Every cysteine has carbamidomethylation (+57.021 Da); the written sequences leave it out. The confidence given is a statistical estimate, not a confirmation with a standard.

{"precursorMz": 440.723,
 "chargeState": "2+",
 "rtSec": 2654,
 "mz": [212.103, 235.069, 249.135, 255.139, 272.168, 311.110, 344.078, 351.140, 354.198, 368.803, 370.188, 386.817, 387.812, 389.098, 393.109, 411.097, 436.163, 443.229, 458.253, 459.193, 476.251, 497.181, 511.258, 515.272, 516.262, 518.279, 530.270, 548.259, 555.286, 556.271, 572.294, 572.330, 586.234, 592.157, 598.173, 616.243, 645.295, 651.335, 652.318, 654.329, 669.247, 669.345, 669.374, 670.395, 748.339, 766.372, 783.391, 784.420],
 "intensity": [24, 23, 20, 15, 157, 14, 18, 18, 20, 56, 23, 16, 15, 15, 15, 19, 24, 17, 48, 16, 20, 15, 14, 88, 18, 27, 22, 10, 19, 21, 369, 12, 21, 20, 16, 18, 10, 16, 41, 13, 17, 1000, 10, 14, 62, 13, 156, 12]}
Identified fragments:
ion	m/z
b2	212.103
y2	272.168
y3	458.253
y4	515.272
y5	572.294
y6-NH3	652.318
y6	669.345
y7-NH3	766.372
y7	783.391
Putative peptide: PNPGGWPR
Probability: 99%
Not ruled out: none close
Modifications: none
Formula: C40H57N13O10
Theoretical neutral mass: 879.4351 Da
Matched intensity: 72%
Cleavages seen: 6 of 7
Organism: Caulobacter vibrioides
Observed mass: 879.431 Da
Order taken from the database: P7-R8

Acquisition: Sample origin: Caulobacter vibrioides NA1000. Recorded for this sample: strain: NA1000; material: whole cells. Digested with trypsin. Run on timsTOF Pro.